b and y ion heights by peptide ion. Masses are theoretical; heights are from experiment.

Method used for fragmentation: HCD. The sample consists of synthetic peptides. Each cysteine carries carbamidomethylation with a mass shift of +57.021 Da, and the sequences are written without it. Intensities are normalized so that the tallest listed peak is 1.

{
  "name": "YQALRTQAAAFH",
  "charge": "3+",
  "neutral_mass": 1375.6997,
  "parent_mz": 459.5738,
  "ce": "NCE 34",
  "productMz": [156.08, 292.13, 303.15, 363.17, 374.18, 445.22, 451.24, 507.78, 516.26, 543.30, 607.33, 745.36, 1014.55],
  "i": [1.000, 0.110, 0.190, 0.020, 0.050, 0.030, 0.020, 0.040, 0.030, 0.240, 0.070, 0.010, 0.030],
  "ion": ["y1", "b2", "y2", "b3", "y3", "y4", "y8^2", "y9^2", "y5", "y10^2", "y11^2", "y7", "y9"]
}

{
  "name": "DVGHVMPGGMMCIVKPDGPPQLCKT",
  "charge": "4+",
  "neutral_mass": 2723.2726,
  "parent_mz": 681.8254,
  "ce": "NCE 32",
  "productMz": [120.07, 205.10, 215.10, 248.16, 373.70, 397.19, 408.19, 409.18, 422.22, 425.70, 450.73, 491.22, 508.25, 521.28, 538.28, 556.77, 581.96, 620.82, 636.75, 639.29, 649.33, 670.36, 693.30, 696.00, 726.90, 746.39, 793.37, 806.91, 843.44, 850.39, 872.43, 900.46, 937.95, 941.43, 966.46, 981.43, 994.97, 1015.49, 1043.50, 1112.54, 1240.64, 1272.50],
  "i": [0.110, 0.020, 0.050, 0.400, 0.080, 0.040, 0.350, 0.510, 0.170, 0.290, 0.030, 0.160, 0.810, 0.230, 0.060, 0.260, 0.050, 0.280, 0.030, 1.000, 0.070, 0.240, 0.020, 0.050, 0.250, 0.510, 0.070, 0.610, 0.100, 0.700, 0.220, 0.210, 0.020, 0.050, 0.030, 0.520, 0.030, 0.030, 0.030, 0.520, 0.050, 0.020],
  "ion": ["y1", "b4^2", "b2", "y2", "y6^2", "b8^2", "y3", "b4", "y7^2", "b9^2", "y8^2", "b10^2", "b5", "y4", "y14^3", "y10^2", "y15^3", "y11^2", "b12^2", "b6", "y5", "y12^2", "b13^2", "y19^3", "y13^2", "y6", "b8", "y14^2", "y7", "b9", "y15^2", "y8", "y16^2", "b18^2", "y17^2", "b10", "y18^2", "y9", "y19^2", "y10", "y11", "b12"]
}

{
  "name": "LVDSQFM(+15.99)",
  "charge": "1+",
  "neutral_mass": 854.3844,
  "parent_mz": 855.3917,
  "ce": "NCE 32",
  "productMz": [166.05, 213.16, 313.12, 328.19, 415.22, 441.18, 528.21, 543.28, 690.35],
  "i": [0.440, 0.330, 1.000, 0.310, 0.100, 0.050, 0.070, 0.120, 0.050],
  "ion": ["y1", "b2", "y2", "b3", "b4", "y3", "y4", "b5", "b6"]
}

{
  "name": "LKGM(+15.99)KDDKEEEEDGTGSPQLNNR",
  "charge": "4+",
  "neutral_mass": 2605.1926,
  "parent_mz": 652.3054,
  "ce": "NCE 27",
  "productMz": [175.12, 242.19, 258.65, 289.16, 371.20, 403.20, 414.72, 516.29, 531.27, 574.59, 593.60, 595.79, 601.61, 622.61, 639.95, 644.35, 654.96, 660.31, 689.37, 697.64, 724.83, 741.40, 782.35, 804.39, 810.86, 811.37, 828.43, 861.38, 885.45, 889.89, 901.91, 933.41, 1045.96],
  "i": [0.022, 0.033, 0.022, 0.033, 1.000, 0.217, 0.054, 0.380, 0.011, 0.022, 0.022, 0.011, 0.033, 0.054, 0.076, 0.196, 0.011, 0.022, 0.011, 0.011, 0.054, 0.402, 0.065, 0.022, 0.054, 0.033, 0.022, 0.065, 0.022, 0.174, 0.065, 0.467, 0.043],
  "ion": ["y1", "b2", "y4^2", "y2", "y6^2", "y3", "y7^2", "y4", "b9^2", "b15^3", "b16^3", "b10^2", "y16^3", "b17^3", "y17^3", "y5", "b18^3", "b11^2", "b6", "b19^3", "b12^2", "y6", "b13^2", "b7", "b14^2", "b22^3", "y7", "b15^2", "y8", "b16^2", "y16^2", "b17^2", "b19^2"]
}

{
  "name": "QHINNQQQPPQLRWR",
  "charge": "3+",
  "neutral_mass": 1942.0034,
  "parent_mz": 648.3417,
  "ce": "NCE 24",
  "productMz": [175.12, 266.12, 379.21, 428.25, 476.78, 540.81, 604.84, 668.87, 725.89, 782.91, 839.45],
  "i": [0.077, 0.154, 0.103, 0.026, 0.359, 0.026, 0.077, 0.128, 0.231, 1.000, 1.000],
  "ion": ["y1", "b2", "b3", "y6^2", "y7^2", "y8^2", "y9^2", "y10^2", "y11^2", "y12^2", "y13^2"]
}

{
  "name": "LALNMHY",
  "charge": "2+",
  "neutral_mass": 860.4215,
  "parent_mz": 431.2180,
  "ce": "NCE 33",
  "productMz": [182.08, 185.13, 319.14, 450.18, 564.22, 677.31, 748.34],
  "i": [0.070, 0.410, 1.000, 0.210, 0.260, 0.430, 0.430],
  "ion": ["y1", "b2", "y2", "y3", "y4", "y5", "y6"]
}

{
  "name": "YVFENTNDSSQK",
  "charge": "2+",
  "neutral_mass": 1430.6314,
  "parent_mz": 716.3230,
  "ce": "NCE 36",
  "productMz": [147.11, 263.14, 275.17, 362.20, 410.21, 449.24, 564.26, 678.31, 779.35, 893.40, 1022.44, 1169.51, 1268.58],
  "i": [0.162, 1.000, 0.135, 0.351, 0.081, 0.703, 0.324, 0.406, 0.432, 0.757, 0.487, 0.784, 0.054],
  "ion": ["y1", "b2", "y2", "y3", "b3", "y4", "y5", "y6", "y7", "y8", "y9", "y10", "y11"]
}

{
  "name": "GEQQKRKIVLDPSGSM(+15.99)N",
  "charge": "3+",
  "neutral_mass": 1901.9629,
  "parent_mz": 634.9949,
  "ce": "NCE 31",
  "productMz": [133.06, 187.07, 280.10, 315.13, 367.13, 424.15, 428.24, 484.79, 534.32, 590.86, 608.23, 648.38, 696.90, 740.42, 768.93, 794.93, 812.44, 885.96, 1295.74],
  "i": [0.820, 0.050, 0.330, 0.040, 0.070, 0.040, 0.040, 0.080, 0.150, 0.230, 0.120, 1.000, 0.090, 0.350, 0.600, 0.090, 0.790, 0.570, 0.130],
  "ion": ["y1", "b2", "y2", "b3", "y3", "y4", "b7^2", "b8^2", "b9^2", "b10^2", "y6", "b11^2", "b12^2", "b13^2", "b14^2", "y14^2", "b15^2", "b16^2", "b11"]
}

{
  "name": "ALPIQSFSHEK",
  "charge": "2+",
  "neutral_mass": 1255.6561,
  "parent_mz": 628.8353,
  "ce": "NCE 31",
  "productMz": [147.11, 185.13, 276.16, 282.18, 413.21, 431.71, 488.25, 500.25, 536.77, 593.32, 647.31, 734.35, 862.41, 975.49, 1072.54],
  "i": [0.020, 0.060, 0.030, 0.030, 0.050, 0.020, 0.040, 0.060, 1.000, 0.030, 0.050, 0.200, 0.360, 0.120, 0.290],
  "ion": ["y1", "b2", "y2", "b3", "y3", "y7^2", "y8^2", "y4", "y9^2", "y10^2", "y5", "y6", "y7", "y8", "y9"]
}